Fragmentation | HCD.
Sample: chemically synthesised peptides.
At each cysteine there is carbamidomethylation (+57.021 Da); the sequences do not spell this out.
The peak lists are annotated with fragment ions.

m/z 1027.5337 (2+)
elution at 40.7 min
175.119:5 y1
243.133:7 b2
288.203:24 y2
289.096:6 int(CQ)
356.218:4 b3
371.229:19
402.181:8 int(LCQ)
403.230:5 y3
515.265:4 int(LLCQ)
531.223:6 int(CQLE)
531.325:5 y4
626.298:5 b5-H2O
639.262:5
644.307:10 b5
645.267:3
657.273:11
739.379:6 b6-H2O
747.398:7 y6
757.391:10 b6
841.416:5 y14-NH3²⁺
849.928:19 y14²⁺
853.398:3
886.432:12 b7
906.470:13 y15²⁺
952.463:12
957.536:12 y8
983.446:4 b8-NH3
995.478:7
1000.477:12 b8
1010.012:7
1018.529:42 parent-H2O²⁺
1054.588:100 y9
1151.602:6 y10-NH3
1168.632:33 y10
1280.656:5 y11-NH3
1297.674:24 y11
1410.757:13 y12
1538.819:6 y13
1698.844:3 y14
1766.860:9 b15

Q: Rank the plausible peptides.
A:
  ELLCQLENPPLSEKDLR (confidence 0.99)

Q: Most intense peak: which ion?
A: m/z 1054.588 is identified as y9, representing the last 9 residues (PPLSEKDLR), charge 1+.

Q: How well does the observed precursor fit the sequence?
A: The computed m/z is 1027.5330; the error is therefore +0.7 ppm.

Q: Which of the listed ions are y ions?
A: y1, y2, y3, y4, y6, y8, y9, y10, y11, y12, y13, y14 and y15.

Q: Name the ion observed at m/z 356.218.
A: The peak at m/z 356.218 belongs to b3, i.e. the first 3 residues (ELL), charge 1+.